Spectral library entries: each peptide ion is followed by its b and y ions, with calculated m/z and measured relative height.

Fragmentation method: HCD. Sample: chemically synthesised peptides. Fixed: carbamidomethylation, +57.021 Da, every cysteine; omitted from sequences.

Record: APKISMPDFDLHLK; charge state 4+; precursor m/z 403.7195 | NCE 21
147.113[0.03] <y1>
169.097[0.01] <b2>
249.158[0.01] <b5 2+>
255.674[0.09] <y4 2+>
260.197[0.04] <y2>
314.678[0.04] <b6 2+>
328.843[0.41] <y8 3+>
386.721[0.05] <y6 2+>
397.256[0.04] <y3>
410.276[0.01] <b4>
444.235[0.07] <y7 2+>
481.927[0.02] <y12 3+>
492.761[1.00] <y8 2+>
497.308[0.19] <b5>
510.340[0.05] <y4>
514.278[0.11] <y13 3+>
558.281[0.02] <y9 2+>
625.367[0.06] <y5>
628.349[0.12] <b6>
658.339[0.02] <y11 2+>
772.435[0.12] <y6>
887.462[0.12] <y7>
984.515[0.02] <y8>

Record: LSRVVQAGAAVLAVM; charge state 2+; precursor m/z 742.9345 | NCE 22
150.058[0.02] <y1>
249.127[0.13] <y2>
320.164[0.04] <y3>
433.248[0.06] <y4>
441.761[0.01] <b9 2+>
477.280[0.11] <b10 2+>
526.814[0.32] <b11 2+>
532.316[0.01] <y5>
555.361[0.05] <b5>
583.356[0.51] <b12 2+>
603.353[0.01] <y6>
618.875[1.00] <b13 2+>
668.409[0.35] <b14 2+>
683.420[0.02] <b6>
754.457[0.02] <b7>
882.516[0.03] <b9>
953.553[0.05] <b10>
1052.621[0.13] <b11>
1165.705[0.07] <b12>
1236.742[0.13] <b13>

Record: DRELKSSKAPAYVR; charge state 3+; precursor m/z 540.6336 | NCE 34
175.119[0.26] <y1>
272.135[0.02] <b2>
303.174[0.35] <y5 2+>
338.692[0.02] <y6 2+>
365.198[0.04] <b6 2+>
401.178[0.04] <b3>
402.740[0.03] <y7 2+>
408.714[0.02] <b7 2+>
437.251[0.06] <y3>
446.256[0.02] <y8 2+>
472.762[0.30] <b8 2+>
489.772[0.03] <y9 2+>
508.288[0.58] <y4>
514.262[0.08] <b4>
605.341[1.00] <y5>
642.357[0.12] <b5>
673.857[0.02] <b12 2+>
676.378[0.38] <y6>
729.389[0.04] <b6>
804.473[0.04] <y7>
816.421[0.06] <b7>
891.505[0.03] <y8>
944.516[0.04] <b8>
978.537[0.02] <y9>
1015.553[0.03] <b9>

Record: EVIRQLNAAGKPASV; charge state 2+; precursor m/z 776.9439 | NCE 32
205.118[0.11] <y2>
229.118[0.04] <b2>
276.155[0.05] <y3>
373.208[0.94] <y4>
427.248[0.02] <b7 2+>
462.767[0.04] <b8 2+>
498.303[0.05] <b4>
501.303[0.06] <y5>
558.325[0.08] <y6>
590.844[0.02] <b11 2+>
626.362[0.04] <b5>
629.362[0.04] <y7>
639.370[0.22] <b12 2+>
662.888[0.02] <y13 2+>
674.888[0.09] <b13 2+>
700.399[0.02] <y8>
712.423[0.02] <y14 2+>
718.404[0.05] <b14 2+>
739.446[0.08] <b6>
814.442[0.02] <y9>
853.489[0.10] <b7>
924.526[0.15] <b8>
927.526[0.01] <y10>
995.563[0.36] <b9>
1052.585[0.33] <b10>
1180.680[1.00] <b11>

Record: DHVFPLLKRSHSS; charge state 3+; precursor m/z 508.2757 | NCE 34
106.050[0.26] <y1>
193.082[0.14] <y2>
253.093[1.00] <b2>
351.188[0.02] <y6 2+>
352.162[0.32] <b3>
407.730[0.05] <y7 2+>
512.799[0.62] <y9 2+>
573.274[0.07] <y5>
586.333[0.36] <y10 2+>
596.283[0.03] <b5>
635.867[0.19] <y11 2+>
701.369[0.17] <y6>
709.389[0.05] <b12 2+>
814.453[0.17] <y7>
927.537[0.07] <y8>
1024.590[0.11] <y9>

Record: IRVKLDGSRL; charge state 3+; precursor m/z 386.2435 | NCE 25
132.102[0.02] <y1>
249.182[0.12] <b4 2+>
270.192[0.12] <b2>
274.145[0.05] <y5 2+>
288.203[0.02] <y2>
305.724[0.71] <b5 2+>
330.687[0.14] <y6 2+>
363.237[0.62] <b6 2+>
369.261[0.07] <b3>
375.235[0.10] <y3>
394.735[0.02] <y7 2+>
432.257[1.00] <y4>
444.269[0.07] <y8 2+>
497.356[0.62] <b4>
522.320[0.14] <y9 2+>
547.283[0.86] <y5>
610.440[0.05] <b5>
660.367[0.12] <y6>

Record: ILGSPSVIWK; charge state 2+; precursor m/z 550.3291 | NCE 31
147.113[0.14] <y1>
227.175[0.46] <b2>
284.197[0.09] <b3>
333.192[0.24] <y2>
365.218[0.04] <y6 2+>
371.229[0.05] <b4>
408.734[0.02] <y7 2+>
446.276[0.15] <y3>
545.345[0.03] <y4>
632.377[0.02] <y5>
654.382[0.02] <b7>
729.429[0.35] <y6>
816.461[0.07] <y7>
873.483[1.00] <y8>
986.567[0.21] <y9>

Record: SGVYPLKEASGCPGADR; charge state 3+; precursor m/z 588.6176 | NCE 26
145.061[0.02] <b2>
175.119[0.03] <y1>
244.129[0.31] <b3>
258.132[0.29] <y5 2+>
338.148[0.05] <y6 2+>
361.183[0.01] <y3>
407.193[0.11] <b4>
418.204[0.06] <y4>
473.256[0.02] <b9 2+>
515.257[0.70] <y5>
516.772[0.01] <b10 2+>
545.282[0.01] <b11 2+>
574.262[0.09] <y11 2+>
617.329[0.02] <b6>
625.298[0.02] <b12 2+>
630.804[0.03] <y12 2+>
675.288[0.05] <y6>
679.330[1.00] <y13 2+>
732.309[0.08] <y7>
760.862[0.66] <y14 2+>
810.396[0.04] <y15 2+>
819.341[0.08] <y8>
838.907[0.02] <y16 2+>
874.467[0.03] <b8>
890.378[0.04] <y9>
945.504[0.05] <b9>
1019.421[0.05] <y10>
1032.536[0.03] <b10>
1089.557[0.06] <b11>
1147.516[0.01] <y11>
1249.588[0.05] <b12>

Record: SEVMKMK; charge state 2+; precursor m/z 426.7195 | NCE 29
147.113[0.16] <y1>
217.082[0.96] <b2>
278.153[0.28] <y2>
316.150[0.14] <b3>
318.682[0.11] <y5 2+>
383.204[0.05] <y6 2+>
406.248[0.29] <y3>
447.191[0.01] <b4>
537.289[0.63] <y4>
636.357[1.00] <y5>
706.326[0.04] <b6>
765.400[0.07] <y6>

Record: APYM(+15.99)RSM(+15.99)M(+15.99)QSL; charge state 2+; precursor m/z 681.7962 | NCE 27
132.102[0.05] <y1>
169.097[0.27] <b2>
219.134[0.19] <y2>
332.160[0.12] <b3>
347.193[0.09] <y3>
435.186[0.04] <b7 2+>
479.196[0.09] <b4>
494.228[0.12] <y4>
508.704[0.15] <b8 2+>
572.733[0.77] <b9 2+>
597.751[0.11] <y9 2+>
616.249[0.81] <b10 2+>
635.297[0.14] <b5>
646.278[1.00] <y10 2+>
722.329[0.10] <b6>
728.295[0.03] <y6>
869.364[0.18] <b7>
884.396[0.13] <y7>
1016.400[0.17] <b8>
1031.432[0.16] <y8>
1144.458[0.07] <b9>
1194.495[0.25] <y9>
1291.548[0.02] <y10>

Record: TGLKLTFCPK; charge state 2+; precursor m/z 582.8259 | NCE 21
244.166[0.64] <y2>
272.160[0.18] <b3>
400.255[0.27] <b4>
404.196[0.09] <y3>
447.249[0.64] <y7 2+>
503.791[0.36] <y8 2+>
513.340[0.27] <b5>
532.302[0.18] <y9 2+>
551.265[0.18] <y4>
614.387[0.09] <b6>
652.312[0.73] <y5>
761.456[0.09] <b7>
765.396[1.00] <y6>
893.491[0.27] <y7>
921.486[0.45] <b8>

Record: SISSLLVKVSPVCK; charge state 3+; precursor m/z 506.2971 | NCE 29
147.113[0.05] <y1>
201.123[0.19] <b2>
288.155[0.13] <b3>
307.143[0.13] <y2>
409.234[0.02] <y7 2+>
503.265[0.10] <y4>
515.310[0.05] <y9 2+>
571.852[0.06] <y10 2+>
590.297[0.10] <y5>
615.368[0.06] <y11 2+>
658.884[1.00] <y12 2+>
689.365[0.14] <y6>
817.460[0.19] <y7>
916.528[0.13] <y8>
1029.613[0.05] <y9>

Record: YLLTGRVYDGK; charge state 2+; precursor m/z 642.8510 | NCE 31
147.113[0.78] <y1>
204.134[0.95] <y2>
277.155[0.92] <b2>
319.161[0.08] <y3>
390.239[0.11] <b3>
448.235[0.05] <y8 2+>
482.225[0.05] <y4>
504.777[0.46] <y9 2+>
561.319[0.30] <y10 2+>
794.416[0.38] <y7>
895.463[0.78] <y8>
966.541[0.11] <b8>
1008.547[1.00] <y9>
1081.568[0.49] <b9>
1121.631[0.14] <y10>
1138.589[0.08] <b10>

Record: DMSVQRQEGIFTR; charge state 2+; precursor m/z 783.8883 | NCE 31
175.119[0.12] <y1>
593.341[0.12] <y5>
726.375[1.00] <y12 2+>
974.436[0.06] <b8>